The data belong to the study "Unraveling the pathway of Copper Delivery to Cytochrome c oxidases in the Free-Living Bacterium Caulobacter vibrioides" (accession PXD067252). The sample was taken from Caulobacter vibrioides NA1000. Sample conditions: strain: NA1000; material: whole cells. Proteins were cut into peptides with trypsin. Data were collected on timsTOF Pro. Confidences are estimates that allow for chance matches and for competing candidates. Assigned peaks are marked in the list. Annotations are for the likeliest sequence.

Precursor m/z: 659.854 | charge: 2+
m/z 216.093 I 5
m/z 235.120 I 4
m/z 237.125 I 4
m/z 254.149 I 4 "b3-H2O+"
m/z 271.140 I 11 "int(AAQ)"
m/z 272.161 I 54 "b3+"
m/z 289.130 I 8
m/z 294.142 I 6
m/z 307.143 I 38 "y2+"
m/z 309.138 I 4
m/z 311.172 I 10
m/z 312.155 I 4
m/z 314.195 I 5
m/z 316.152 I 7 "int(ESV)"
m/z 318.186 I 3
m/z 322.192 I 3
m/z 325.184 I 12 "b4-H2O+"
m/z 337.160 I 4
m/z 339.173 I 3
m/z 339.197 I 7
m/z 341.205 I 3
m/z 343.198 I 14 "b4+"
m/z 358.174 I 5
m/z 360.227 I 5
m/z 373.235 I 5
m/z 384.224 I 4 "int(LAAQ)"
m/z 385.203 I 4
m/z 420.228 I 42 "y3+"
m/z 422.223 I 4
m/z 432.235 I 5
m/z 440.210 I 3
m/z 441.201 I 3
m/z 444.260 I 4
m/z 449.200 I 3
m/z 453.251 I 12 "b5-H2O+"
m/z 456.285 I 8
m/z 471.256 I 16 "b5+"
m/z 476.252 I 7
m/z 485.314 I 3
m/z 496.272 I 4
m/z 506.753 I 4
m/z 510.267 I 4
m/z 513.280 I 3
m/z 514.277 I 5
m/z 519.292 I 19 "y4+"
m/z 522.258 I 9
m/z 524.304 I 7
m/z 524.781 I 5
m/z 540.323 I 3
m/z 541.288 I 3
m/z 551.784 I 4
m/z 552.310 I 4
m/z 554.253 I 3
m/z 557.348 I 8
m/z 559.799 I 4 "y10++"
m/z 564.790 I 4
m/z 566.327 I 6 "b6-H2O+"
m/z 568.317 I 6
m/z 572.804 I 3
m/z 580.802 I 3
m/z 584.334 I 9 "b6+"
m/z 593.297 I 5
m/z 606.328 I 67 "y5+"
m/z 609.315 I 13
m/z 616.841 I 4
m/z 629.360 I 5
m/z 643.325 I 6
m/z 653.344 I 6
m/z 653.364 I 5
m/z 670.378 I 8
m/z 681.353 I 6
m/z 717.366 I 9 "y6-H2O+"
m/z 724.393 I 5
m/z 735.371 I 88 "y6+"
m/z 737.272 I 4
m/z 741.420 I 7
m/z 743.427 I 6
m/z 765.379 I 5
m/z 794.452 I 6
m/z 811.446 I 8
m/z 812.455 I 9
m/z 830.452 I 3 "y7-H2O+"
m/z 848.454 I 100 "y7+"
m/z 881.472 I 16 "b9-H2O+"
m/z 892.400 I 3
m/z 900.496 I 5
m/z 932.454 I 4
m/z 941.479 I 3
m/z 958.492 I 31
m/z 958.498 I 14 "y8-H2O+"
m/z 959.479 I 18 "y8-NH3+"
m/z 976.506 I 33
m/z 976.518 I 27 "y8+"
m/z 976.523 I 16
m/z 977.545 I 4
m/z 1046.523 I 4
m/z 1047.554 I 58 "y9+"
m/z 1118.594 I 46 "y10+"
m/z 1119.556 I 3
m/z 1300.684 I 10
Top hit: SLAAQLESVLC[Carbamidomethyl]K (99%)
Formula: C56H99N15O19S | Theoretical neutral mass: 1317.6962 Da | Explained intensity: 61% | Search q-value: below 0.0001 | Species: Caulobacter vibrioides | Observed mass: 1317.693 Da